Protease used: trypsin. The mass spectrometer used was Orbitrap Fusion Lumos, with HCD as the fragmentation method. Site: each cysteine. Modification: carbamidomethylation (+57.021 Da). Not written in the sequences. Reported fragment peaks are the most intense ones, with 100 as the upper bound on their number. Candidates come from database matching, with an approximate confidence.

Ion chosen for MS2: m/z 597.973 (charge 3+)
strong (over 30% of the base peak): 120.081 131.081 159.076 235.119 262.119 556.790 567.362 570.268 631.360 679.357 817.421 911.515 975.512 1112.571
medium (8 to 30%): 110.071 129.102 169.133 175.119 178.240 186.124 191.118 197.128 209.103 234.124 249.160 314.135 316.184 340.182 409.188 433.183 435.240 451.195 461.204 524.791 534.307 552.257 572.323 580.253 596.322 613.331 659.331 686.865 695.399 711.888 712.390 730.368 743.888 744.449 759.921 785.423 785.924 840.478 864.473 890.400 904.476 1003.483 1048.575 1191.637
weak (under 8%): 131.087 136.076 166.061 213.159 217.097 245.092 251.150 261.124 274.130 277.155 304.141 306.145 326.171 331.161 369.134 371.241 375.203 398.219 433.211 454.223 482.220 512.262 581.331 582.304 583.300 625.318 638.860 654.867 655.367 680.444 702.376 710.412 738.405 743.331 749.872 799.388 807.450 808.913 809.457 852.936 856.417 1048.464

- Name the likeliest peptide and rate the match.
  SAFNFIHACIPVM(+15.99)LR
Certainty: very strong

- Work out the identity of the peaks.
  - a2, 131.081
- y5, 631.360
- Imm-F, 120.081
- y5-CH4SO, 567.362
- b2, 159.076
- y8, 975.512
- y9++, 556.790
- int FN, 262.119
- y13++, 817.421
- y8-CH4SO, 911.515
- y9, 1112.571
- y13-CH4SO++ 13C, 785.924
- y7, 904.476
- y12++, 743.888
- y13-CH4SO++, 785.423
- int FNF, 409.188
- int PV-CO, 169.133
- y5++, 316.184
- y9-CH4SO, 1048.575
- y7-CH4SO, 840.478
- y9-CH4SO++, 524.791
- Imm-H, 110.071
- int PV, 197.128
- y11++, 686.865
- y12-CH4SO++ 13C, 712.390
- int HA, 209.103
- y12-CH4SO++, 711.888
- int FN-CO, 234.124
- y4, 534.307
- y6, 744.449
- y1, 175.119
- y3, 435.240
- y10++, 613.331
- int IH, 251.150
- int NFIH, 512.262
- int FIH, 398.219
- int IHAC, 482.220
- y11-CH4SO++ 13C, 655.367
- y13-NH3++, 808.913
- b3, 306.145
- y10-CH4SO++, 581.331
- b9, 1048.464
- y14++, 852.936
- y3-CH4SO, 371.241
- int NFI, 375.203
- y6-CH4SO, 680.444
- int HAC, 369.134
- b7-H2O, 799.388
- y11-CH4SO++, 654.867